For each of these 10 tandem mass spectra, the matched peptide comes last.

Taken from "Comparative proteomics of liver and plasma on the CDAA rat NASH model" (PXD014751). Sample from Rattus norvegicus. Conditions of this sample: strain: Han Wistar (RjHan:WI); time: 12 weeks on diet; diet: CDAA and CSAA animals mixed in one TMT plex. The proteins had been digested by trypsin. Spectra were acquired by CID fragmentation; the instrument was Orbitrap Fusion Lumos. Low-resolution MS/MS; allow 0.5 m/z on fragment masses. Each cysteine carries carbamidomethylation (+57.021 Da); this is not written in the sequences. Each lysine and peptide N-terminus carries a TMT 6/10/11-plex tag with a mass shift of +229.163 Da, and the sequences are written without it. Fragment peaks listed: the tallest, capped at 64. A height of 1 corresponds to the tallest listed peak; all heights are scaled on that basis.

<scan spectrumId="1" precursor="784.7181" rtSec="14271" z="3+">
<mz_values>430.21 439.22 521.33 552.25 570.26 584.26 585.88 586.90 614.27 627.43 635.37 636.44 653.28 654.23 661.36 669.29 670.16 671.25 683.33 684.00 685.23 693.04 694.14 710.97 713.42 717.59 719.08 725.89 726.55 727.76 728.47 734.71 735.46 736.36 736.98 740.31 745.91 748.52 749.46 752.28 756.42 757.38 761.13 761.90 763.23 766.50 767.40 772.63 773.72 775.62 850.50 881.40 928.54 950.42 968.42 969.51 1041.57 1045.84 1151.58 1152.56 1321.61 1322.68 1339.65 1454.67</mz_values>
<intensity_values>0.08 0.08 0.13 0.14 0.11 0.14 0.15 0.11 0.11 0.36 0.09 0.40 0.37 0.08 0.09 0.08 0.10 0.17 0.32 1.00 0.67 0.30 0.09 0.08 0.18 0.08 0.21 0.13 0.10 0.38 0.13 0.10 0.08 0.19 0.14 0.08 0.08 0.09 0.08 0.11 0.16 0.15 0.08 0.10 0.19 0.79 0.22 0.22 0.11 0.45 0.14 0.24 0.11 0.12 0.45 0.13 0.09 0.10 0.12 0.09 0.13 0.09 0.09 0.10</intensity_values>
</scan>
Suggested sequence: GQAVEDVLETLSDIDEM[+15.9949]SR
Match probability: 90%
Explained intensity: 46%
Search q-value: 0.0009
Measured neutral mass: 2351.132 Da
Residues the ladder does not order: G1-V7, D15-R19
Fragment ions: b11-H2O^2 at 684.00 | y6 at 766.50 | y8 at 968.42 | b10^2 at 636.44 | b12-H2O^2 at 727.76 | y5 at 653.28 | b10-H2O^2 at 627.43 | b11^2 at 693.04 | y7 at 881.40 | y6 isotope at 767.40 | b12^2 at 736.36 | b9^2 at 585.88 | b14^2 at 850.50 | y8-H2O at 950.42 | b7 at 928.54 | y5-H2O at 635.37 | b8 at 1041.57 | y5 isotope at 654.23

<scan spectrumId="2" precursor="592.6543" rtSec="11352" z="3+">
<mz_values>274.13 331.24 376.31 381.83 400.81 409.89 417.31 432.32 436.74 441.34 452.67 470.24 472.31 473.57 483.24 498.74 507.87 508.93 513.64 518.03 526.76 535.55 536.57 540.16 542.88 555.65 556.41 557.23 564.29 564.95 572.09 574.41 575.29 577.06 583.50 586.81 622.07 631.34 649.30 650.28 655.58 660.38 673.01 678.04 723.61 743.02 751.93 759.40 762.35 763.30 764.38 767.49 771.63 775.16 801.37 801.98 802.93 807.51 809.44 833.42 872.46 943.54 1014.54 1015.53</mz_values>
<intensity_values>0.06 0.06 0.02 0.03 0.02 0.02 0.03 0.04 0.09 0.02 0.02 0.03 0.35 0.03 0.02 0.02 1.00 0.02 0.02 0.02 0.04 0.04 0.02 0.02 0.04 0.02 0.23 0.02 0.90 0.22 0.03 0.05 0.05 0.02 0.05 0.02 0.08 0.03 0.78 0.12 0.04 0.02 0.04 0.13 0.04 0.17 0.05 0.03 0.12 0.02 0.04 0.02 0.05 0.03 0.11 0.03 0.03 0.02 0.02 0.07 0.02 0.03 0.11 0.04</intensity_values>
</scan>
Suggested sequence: ALTDELAALGCTGVR
Match probability: 99%
Explained intensity: 72%
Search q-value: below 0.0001
Measured neutral mass: 1774.941 Da
Residues the ladder does not order: A1-E5, G10-C11
Fragment ions: b8^2 at 507.87 | b9^2 at 564.29 | y6 at 649.30 | b7^2 at 472.31 | b13-H2O^2 at 743.02 | y7 at 762.35 | y6 isotope at 650.28 | b8 at 1014.54 | b14^2 at 801.37 | b6^2 at 436.74 | y8 at 833.42 | y3 at 331.24 | y2 at 274.13 | y5-NH3 at 575.29 | b13^2 at 751.93 | y4 at 432.32 | b8 isotope at 1015.53 | y8^2 at 417.31 | b7 at 943.54 | y7^2 at 381.83 | b5 at 759.40 | y7 isotope at 763.30 | b6 at 872.46

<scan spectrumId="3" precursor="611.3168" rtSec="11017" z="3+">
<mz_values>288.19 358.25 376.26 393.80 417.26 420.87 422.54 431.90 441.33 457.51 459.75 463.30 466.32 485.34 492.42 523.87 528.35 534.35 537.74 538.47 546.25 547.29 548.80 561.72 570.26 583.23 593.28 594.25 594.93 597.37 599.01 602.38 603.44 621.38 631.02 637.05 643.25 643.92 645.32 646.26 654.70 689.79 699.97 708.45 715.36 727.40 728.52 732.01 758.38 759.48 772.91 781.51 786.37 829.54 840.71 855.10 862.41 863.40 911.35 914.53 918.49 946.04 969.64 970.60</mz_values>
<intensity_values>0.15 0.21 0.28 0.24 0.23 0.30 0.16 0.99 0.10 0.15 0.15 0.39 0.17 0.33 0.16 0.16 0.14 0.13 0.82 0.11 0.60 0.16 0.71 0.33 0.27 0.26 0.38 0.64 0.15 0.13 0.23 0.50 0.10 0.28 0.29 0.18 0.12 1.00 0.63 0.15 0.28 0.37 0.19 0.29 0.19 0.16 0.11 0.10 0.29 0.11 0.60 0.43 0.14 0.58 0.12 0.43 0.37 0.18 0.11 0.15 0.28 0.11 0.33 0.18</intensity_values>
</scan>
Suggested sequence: VQEEAQCLVEELR
Match probability: 90%
Explained intensity: 39%
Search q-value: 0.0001
Measured neutral mass: 1830.929 Da
Residues the ladder does not order: V1-E4
Fragment ions: b9^2 at 643.92 | b7^2 at 537.74 | b8^2 at 594.25 | y5 at 645.32 | y4 at 546.25 | b11^2 at 772.91 | b12^2 at 829.54 | b10^2 at 708.45 | y6 at 758.38 | y7 at 918.49 | y3 at 417.26 | b4 at 715.36 | y4 isotope at 547.29 | y8^2 at 523.87 | y2 at 288.19 | b6 at 914.53 | y5 isotope at 646.26 | y7^2 at 459.75 | b5 at 786.37 | y6 isotope at 759.48

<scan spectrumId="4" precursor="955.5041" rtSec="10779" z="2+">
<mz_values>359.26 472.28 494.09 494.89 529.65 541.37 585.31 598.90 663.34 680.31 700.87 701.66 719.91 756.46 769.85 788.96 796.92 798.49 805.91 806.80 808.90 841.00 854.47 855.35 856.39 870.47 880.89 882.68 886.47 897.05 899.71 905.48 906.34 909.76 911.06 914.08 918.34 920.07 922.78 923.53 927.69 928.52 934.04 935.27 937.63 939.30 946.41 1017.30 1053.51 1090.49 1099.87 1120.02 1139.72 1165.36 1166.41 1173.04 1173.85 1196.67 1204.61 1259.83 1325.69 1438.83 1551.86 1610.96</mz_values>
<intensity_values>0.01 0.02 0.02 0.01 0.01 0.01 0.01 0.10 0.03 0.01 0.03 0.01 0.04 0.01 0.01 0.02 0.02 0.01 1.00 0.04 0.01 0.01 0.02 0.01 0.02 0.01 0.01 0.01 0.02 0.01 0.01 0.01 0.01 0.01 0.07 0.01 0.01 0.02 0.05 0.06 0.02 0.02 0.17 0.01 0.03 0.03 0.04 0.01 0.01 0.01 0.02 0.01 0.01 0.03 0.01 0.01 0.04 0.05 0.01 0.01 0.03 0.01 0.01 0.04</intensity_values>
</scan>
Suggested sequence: ELLGRGPEDEIGDPLA
Match probability: 99%
Explained intensity: 52%
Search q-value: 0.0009
Measured neutral mass: 1908.994 Da
Residues the ladder does not order: E1-D9, E10-D13
Fragment ions: b13^2 at 805.91 | b9^2 at 598.90 | b15^2 at 911.06 | b9 at 1196.67 | b13 at 1610.96 | precursor-H2O^2 at 946.41 | b14^2 at 854.47

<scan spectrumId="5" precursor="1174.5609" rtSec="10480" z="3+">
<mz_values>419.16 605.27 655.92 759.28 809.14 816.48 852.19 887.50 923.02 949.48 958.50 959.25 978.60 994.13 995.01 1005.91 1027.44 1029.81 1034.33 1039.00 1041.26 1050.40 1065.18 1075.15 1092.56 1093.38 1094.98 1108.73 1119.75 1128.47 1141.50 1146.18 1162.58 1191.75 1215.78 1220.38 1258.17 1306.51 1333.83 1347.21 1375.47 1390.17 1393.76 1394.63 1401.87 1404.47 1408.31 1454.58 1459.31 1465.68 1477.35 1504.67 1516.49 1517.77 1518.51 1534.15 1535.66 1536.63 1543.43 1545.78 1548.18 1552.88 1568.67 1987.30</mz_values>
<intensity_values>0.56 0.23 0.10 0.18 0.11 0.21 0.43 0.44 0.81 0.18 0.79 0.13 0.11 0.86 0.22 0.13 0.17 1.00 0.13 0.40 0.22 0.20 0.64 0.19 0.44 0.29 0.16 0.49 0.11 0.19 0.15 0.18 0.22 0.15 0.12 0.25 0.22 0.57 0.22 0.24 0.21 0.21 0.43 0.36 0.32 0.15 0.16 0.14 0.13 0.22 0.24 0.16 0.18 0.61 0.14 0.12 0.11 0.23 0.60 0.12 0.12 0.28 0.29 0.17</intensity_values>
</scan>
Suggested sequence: TTAQASSNTELALGGAAAAAAASDVDQEDSVDER
Match probability: 90%
Explained intensity: 57%
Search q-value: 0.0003
Measured neutral mass: 3520.661 Da
Residues the ladder does not order: T1-T2, A3-L11, A12-L13, D24-V25, D26-E28, S30-V31, D32-R34
Fragment ions: b21^2 at 1029.81 | b20^2 at 994.13 | b18^2 at 923.02 | b19^2 at 958.50 | b22^2 at 1065.18 | b13 at 1517.77 | b31-H2O^2 at 1543.43 | y11 at 1306.51 | y3 at 419.16 | b23^2 at 1108.73 | y9 at 1092.56 | b17^2 at 887.50 | b28^2 at 1401.87 | y9 isotope at 1093.38 | y5 at 605.27 | y32-H2O^2 at 1536.63 | b15^2 at 816.48 | y12-H2O at 1375.47 | b19-H2O^2 at 949.48 | y23^2 at 1094.98 | y14-NH3 at 1518.51 | b29^2 at 1459.31 | y32^2 at 1545.78 | b25^2 at 1215.78 | y14 at 1535.66

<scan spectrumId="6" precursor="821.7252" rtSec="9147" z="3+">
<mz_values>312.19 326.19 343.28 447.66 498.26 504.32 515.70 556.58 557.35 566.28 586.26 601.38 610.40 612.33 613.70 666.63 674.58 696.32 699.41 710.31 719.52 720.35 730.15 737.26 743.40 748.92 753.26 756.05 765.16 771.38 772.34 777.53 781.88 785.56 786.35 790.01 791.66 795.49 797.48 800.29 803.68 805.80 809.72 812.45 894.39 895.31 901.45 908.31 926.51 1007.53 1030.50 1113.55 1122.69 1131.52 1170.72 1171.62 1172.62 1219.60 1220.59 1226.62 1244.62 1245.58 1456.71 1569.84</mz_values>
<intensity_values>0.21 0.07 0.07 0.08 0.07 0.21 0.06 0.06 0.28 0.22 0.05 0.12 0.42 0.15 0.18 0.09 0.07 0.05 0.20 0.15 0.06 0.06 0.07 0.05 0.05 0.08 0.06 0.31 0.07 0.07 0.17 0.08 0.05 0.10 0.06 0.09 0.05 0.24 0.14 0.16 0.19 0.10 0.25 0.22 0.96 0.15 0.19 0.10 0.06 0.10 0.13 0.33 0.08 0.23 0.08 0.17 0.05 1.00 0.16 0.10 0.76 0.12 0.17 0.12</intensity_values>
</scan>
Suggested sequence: IGPDCEETLPDLPSPDADHR
Match probability: 99%
Explained intensity: 63%
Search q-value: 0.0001
Measured neutral mass: 2462.154 Da
Residues the ladder does not order: G2-D4, P15-D16, A17-D18, H19-R20
Fragment ions: y11 at 1219.60 | y8 at 894.39 | b9 at 1244.62 | y11^2 at 610.40 | b8-H2O at 1113.55 | b8 at 1131.52 | b8^2 at 566.28 | y9^2 at 504.32 | y2 at 312.19 | b6 at 901.45 | b5 at 772.34 | b11 at 1456.71 | y11 isotope at 1220.59 | y8 isotope at 895.31 | b4 at 612.33 | y6 at 710.31 | y7 at 797.48 | b7 at 1030.50 | b9 isotope at 1245.58 | y11-H2O^2 at 601.38 | b12 at 1569.84 | y9 at 1007.53 | b12^2 at 785.56 | b9-H2O at 1226.62 | y8^2 at 447.66 | y10 at 1122.69 | b1 at 343.28 | y4 at 498.26 | y14^2 at 781.88

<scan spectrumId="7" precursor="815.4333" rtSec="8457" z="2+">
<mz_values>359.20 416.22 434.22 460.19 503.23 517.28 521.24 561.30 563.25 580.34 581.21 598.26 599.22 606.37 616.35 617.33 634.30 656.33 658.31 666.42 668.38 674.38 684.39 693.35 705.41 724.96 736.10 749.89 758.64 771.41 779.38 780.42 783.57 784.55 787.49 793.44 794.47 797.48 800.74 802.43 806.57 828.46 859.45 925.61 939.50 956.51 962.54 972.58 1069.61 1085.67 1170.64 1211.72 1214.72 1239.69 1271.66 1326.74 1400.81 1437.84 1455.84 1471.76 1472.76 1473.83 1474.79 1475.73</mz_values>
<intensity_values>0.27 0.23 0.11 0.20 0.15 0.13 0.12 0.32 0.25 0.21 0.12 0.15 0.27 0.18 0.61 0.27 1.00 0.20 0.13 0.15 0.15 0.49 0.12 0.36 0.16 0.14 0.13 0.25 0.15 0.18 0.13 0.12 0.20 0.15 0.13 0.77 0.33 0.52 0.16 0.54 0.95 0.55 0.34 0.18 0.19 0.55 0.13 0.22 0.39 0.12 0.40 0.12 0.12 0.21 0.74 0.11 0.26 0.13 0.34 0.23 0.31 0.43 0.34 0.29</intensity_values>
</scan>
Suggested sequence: ADEALAGLDEGALR
Match probability: 90%
Other contenders: ADEALAGDLEGALR (5%)
Explained intensity: 23%
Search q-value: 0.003
Measured neutral mass: 1628.852 Da
Residues the ladder does not order: A1-A4, L5-G11, A12-L13
Fragment ions (top candidate): precursor-H2O^2 at 806.57 | b11 at 1271.66 | b4 at 616.35 | b13 at 1455.84 | b4 isotope at 617.33 | y3 at 359.20 | b2 or y4 at 416.22 | b4-H2O at 598.26 | a3 at 517.28 | b13-H2O at 1437.84 | y11 or b9 at 1085.67 | y12 or b10 at 1214.72

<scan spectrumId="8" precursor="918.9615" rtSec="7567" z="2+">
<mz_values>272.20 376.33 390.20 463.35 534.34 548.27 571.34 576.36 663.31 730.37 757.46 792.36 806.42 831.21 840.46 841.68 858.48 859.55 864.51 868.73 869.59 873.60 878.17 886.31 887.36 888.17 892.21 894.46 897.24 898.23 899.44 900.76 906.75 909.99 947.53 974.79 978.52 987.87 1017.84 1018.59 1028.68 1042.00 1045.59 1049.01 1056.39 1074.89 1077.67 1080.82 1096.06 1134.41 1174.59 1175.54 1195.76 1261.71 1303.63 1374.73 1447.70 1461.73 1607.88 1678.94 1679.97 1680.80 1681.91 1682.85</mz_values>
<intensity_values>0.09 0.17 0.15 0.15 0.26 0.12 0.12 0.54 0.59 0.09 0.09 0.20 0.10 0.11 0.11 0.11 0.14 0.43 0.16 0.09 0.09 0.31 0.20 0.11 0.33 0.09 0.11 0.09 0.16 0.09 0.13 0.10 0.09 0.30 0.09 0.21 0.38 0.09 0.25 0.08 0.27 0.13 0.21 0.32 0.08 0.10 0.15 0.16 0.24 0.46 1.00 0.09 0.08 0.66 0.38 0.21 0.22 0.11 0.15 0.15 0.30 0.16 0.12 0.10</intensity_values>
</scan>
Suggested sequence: CGESPVWEEASK
Match probability: 99%
Explained intensity: 48%
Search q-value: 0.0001
Measured neutral mass: 1835.908 Da
Residues the ladder does not order: G2-E3
Fragment ions: y8 or b8 at 1174.59 | y9 at 1261.71 | b4 at 663.31 | b3 at 576.36 | b6 at 859.55 | b9 at 1303.63 | y6 at 978.52 | precursor-H2O^2 at 909.99 | y3 at 534.34 | y11 at 1447.70 | b7 at 1045.59 | b10 at 1374.73 | y5 at 792.36 | y1 at 376.33 | b1 at 390.20 | y2 at 463.35 | y7 at 1077.67 | a3 at 548.27 | b11 at 1461.73

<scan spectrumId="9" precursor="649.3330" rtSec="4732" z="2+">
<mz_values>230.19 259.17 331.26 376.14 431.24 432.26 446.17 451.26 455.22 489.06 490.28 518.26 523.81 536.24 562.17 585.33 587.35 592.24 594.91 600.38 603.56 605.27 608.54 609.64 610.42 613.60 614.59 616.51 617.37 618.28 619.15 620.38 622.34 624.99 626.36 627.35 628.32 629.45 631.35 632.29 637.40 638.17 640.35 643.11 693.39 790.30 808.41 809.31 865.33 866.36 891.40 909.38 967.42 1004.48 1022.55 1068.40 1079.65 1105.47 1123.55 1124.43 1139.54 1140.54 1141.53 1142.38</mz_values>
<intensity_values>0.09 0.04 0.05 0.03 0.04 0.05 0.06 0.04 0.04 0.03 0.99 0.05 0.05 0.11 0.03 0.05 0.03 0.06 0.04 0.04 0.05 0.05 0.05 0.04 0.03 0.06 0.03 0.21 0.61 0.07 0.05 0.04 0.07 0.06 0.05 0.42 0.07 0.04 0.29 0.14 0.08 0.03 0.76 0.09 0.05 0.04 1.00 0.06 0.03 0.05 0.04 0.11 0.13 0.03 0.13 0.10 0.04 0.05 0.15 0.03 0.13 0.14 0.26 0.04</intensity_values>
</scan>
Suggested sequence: TTCTDTLTR
Match probability: 99%
Explained intensity: 49%
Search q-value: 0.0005
Measured neutral mass: 1296.651 Da
Residues the ladder does not order: none
Fragment ions: b5 at 808.41 | y4 at 490.28 | precursor-H2O^2 at 640.35 | b8 at 1123.55 | b7 at 1022.55 | y8 at 967.42 | b6 at 909.38 | b5 isotope at 809.31 | b3 at 592.24 | b4 at 693.39 | b2 at 432.26 | b8-H2O at 1105.47 | y7 at 866.36 | y5 at 605.27 | b1 at 331.26 | y2-NH3 at 259.17 | b5-H2O at 790.30 | b6-H2O at 891.40 | b7-H2O at 1004.48 | b8 isotope at 1124.43 | y5-H2O at 587.35

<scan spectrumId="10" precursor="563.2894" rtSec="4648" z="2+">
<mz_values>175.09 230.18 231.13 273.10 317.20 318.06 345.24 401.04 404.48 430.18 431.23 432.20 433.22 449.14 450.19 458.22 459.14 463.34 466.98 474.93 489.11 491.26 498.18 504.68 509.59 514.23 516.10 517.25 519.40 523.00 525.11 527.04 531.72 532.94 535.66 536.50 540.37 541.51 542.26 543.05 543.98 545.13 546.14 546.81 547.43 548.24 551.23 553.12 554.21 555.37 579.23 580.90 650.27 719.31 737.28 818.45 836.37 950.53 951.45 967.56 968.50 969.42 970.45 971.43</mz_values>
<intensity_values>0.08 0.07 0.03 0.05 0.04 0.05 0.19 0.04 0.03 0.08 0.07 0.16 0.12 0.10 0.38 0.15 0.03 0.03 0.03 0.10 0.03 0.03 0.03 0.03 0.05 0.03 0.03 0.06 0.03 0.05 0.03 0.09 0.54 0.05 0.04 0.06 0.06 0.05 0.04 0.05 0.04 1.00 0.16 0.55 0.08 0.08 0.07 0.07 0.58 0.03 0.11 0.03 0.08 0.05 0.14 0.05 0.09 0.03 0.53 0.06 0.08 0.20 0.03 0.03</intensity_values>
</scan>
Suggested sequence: GYEASVDR
Match probability: 99%
Explained intensity: 34%
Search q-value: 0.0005
Measured neutral mass: 1124.564 Da
Residues the ladder does not order: G1-Y2
Fragment ions: precursor-H2O^2 at 554.21 | b7 at 951.45 | b2 at 450.19 | b2-H2O at 432.20 | y4-H2O at 458.22 | b5 at 737.28 | b3 at 579.23 | b6 at 836.37 | y1 at 175.09 | b4 at 650.27 | a3 at 551.23 | b5-H2O at 719.31 | b6-H2O at 818.45 | y2-NH3 at 273.10